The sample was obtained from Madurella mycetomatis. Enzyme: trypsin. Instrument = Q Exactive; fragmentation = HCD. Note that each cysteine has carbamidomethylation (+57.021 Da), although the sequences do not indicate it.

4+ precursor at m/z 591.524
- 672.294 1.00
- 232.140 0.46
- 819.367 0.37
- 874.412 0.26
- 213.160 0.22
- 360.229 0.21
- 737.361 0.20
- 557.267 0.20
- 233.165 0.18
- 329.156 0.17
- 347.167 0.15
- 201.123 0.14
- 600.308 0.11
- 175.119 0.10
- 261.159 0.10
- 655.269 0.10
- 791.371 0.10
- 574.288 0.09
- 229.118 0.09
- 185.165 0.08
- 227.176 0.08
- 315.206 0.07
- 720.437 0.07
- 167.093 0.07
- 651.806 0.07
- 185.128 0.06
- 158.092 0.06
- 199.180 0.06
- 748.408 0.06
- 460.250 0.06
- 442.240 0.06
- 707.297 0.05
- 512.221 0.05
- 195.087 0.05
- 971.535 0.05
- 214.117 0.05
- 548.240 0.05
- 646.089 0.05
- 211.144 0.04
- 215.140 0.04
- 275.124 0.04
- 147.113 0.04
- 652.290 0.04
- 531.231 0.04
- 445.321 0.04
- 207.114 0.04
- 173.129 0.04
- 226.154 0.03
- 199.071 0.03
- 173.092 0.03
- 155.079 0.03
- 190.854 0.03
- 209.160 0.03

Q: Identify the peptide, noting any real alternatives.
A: RGDIDDFIESFGHHYNLN[+0.9840]GR, probability 0.99

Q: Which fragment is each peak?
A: 158.092 is y1-NH3+, 167.093 is internal GH-CO, 175.119 is y1+, 195.087 is internal GH, 201.123 is internal DI-CO, 229.118 is internal DI, 232.140 is y2+, 233.165 is internal FI-CO, 261.159 is internal FI, 275.124 is internal HH, 329.156 is b3+, 347.167 is y3+, 442.240 is b4+, 460.250 is y4+, 557.267 is b5+, 574.288 is y5+, 651.806 is y11++, 655.269 is b6-NH3+, 672.294 is b6+, 737.361 is y6+, 791.371 is a7+, 819.367 is b7+, 874.412 is y7+

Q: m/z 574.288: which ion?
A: m/z 574.288: y5+, the last 5 residues (NLNGR), charge 1+.